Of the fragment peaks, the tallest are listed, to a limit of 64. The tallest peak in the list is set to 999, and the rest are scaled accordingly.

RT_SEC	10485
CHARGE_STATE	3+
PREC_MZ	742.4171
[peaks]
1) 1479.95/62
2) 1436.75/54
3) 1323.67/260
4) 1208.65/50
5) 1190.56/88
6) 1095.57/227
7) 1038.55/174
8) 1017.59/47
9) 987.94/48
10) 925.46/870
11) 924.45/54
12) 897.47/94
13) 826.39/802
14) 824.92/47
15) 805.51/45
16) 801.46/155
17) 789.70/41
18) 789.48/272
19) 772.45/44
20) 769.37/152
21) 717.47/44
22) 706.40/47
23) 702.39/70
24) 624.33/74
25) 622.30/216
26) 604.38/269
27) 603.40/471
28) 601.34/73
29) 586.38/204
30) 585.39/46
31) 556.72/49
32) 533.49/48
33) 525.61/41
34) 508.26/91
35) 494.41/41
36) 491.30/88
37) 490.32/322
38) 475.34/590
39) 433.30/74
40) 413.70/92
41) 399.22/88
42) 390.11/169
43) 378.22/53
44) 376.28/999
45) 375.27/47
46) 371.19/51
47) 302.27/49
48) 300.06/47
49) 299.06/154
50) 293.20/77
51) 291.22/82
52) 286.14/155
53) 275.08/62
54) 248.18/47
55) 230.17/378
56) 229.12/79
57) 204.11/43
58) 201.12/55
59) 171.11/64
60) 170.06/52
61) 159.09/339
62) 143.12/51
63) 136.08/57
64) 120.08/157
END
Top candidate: [TMT6plex]-YDNFGVLGLDLWQVK[TMT6plex] (99%)
Calculated mass: 2224.2298 Da | Precursor error: -0.1 ppm | Species: Homo sapiens | Precursor neutral mass: 2224.229 Da | Termini: one end was not made by the enzyme
Peak annotations: imm F = 120.08, imm Y = 136.08, LG-CO internal = 143.12, imm W = 159.09, LG internal = 171.11, LD-CO internal = 201.12, LD internal = 229.12, whole tag = 230.17, GLD internal = 286.14, y1 = 376.28, LGLD internal = 399.22, y2 = 475.34, b2 = 508.26, y3-H2O = 585.39, y3-NH3 = 586.38, y3 = 603.40, b3 = 622.30, b4 = 769.37, y4-NH3 = 772.45, y4 = 789.48, b5 = 826.39, a6 = 897.47, b6 = 925.46, y6 = 1017.59, b7 = 1038.55, b8 = 1095.57, b9 = 1208.65, b10 = 1323.67, b11 = 1436.75

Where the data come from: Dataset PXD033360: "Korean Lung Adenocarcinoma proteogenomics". The sample originates from Homo sapiens. Experimental condition: material: lung tissue; clinical group: never-smoker lung adenocarcinoma without EGFR or ALK alteration; extract: tryptic peptides, high-pH reversed-phase fraction, global proteome; fraction: 12. Digestion enzyme: trypsin. MS2 spectra: HCD, acquired on Q Exactive.